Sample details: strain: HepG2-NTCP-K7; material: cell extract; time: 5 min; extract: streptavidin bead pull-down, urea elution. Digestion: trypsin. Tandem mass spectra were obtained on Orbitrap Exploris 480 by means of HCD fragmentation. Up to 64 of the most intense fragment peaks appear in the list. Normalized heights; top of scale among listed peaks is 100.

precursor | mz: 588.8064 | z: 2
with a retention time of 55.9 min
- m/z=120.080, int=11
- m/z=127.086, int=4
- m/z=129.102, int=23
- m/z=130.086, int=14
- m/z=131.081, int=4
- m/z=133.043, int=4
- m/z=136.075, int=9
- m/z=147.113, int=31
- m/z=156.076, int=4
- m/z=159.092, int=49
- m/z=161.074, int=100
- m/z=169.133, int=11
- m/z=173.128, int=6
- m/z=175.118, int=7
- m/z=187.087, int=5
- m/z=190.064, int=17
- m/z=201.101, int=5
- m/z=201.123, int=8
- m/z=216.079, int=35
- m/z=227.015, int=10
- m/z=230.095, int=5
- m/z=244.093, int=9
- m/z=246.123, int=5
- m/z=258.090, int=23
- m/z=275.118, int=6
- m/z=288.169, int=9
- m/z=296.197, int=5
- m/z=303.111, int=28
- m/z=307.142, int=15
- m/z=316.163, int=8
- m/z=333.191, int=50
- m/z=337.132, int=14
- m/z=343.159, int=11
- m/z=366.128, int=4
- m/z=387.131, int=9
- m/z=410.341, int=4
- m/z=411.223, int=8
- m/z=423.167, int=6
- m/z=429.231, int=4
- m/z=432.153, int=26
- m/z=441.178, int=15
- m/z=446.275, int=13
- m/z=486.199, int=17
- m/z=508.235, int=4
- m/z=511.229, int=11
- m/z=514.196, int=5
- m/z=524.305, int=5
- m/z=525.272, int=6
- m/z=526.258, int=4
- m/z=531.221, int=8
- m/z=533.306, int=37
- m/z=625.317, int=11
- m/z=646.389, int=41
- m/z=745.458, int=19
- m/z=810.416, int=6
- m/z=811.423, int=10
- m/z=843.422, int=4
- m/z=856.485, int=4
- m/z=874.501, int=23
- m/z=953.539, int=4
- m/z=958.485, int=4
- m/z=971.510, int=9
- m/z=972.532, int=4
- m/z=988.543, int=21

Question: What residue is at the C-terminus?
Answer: Lysine (K)

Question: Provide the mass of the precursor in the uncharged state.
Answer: 1175.598 Da = 2 × (m/z − 1.00728).

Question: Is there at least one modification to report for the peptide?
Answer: Yes. Mods: carbamidomethylation on the N-terminus.

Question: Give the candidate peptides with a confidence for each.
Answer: (+57.02)-MNEVISLWK
Assignment confidence: probable, 90%
Not ruled out: n/a

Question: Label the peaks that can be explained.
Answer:
161.07 a(1)
333.19 y(2)
159.09 imm. W
646.39 y(5)
533.31 y(4)
147.11 y(1)
303.11 b(2)
432.15 b(3)
129.10 y(1)-H2O
874.50 y(7)
988.54 y(8)
745.46 y(6)
130.09 y(1)-NH3
446.28 y(3)
343.16 NEV internal
971.51 y(8)-NH3
244.09 NE internal
201.12 IS internal
531.22 b(4)
316.16 y(2)-NH3
173.13 IS-CO internal
275.12 a(2)
514.20 b(4)-NH3
429.23 EVIS internal
856.49 y(7)-H2O

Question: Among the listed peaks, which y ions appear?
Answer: y1, y2, y3, y4, y5, y6, y7 and y8.

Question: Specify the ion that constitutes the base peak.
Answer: At m/z 161.074: a(1), corresponding to the first residue (M), charge 1+, minus CO.